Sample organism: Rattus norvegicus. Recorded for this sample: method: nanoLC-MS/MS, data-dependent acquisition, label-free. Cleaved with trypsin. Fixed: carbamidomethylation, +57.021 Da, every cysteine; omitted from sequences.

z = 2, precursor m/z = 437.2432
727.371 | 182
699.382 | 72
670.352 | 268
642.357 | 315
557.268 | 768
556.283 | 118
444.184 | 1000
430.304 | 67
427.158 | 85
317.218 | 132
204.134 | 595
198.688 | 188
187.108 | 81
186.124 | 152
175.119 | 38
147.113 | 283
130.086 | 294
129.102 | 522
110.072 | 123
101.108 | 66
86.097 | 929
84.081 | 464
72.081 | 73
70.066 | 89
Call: RDGDILGK (confidence 99%)
PTMs: none
Theoretical neutral mass: 872.4716 Da
Mass error: +0.3 ppm
Backbone bonds with an ion: 4 of 7
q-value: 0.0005
Protein match: 10 kDa heat shock protein, mitochondrial (Hspe1, P26772)
Position in protein: 92-99
Taxon: Rattus norvegicus
Observed mass: 872.472 Da
Peptide ends: one end was not made by the enzyme
Residues the ladder does not order: R1-D4
Peak labels:
727.371 | 182 "b7"
699.382 | 72 "a7"
670.352 | 268 "b6"
642.357 | 315 "a6"
557.268 | 768 "b5"
556.283 | 118 "none"
444.184 | 1000 "b4"
430.304 | 67 "y4"
427.158 | 85 "b4-NH3"
317.218 | 132 "y3"
204.134 | 595 "y2"
198.688 | 188 "none"
187.108 | 81 "y2-NH3"
186.124 | 152 "y2-H2O"
175.119 | 38 "none"
147.113 | 283 "y1"
130.086 | 294 "y1-NH3"
129.102 | 522 "y1-H2O"
110.072 | 123 "none"
101.108 | 66 "imm. K"
86.097 | 929 "imm. L/I"
84.081 | 464 "imm. K-NH3"
72.081 | 73 "none"
70.066 | 89 "none"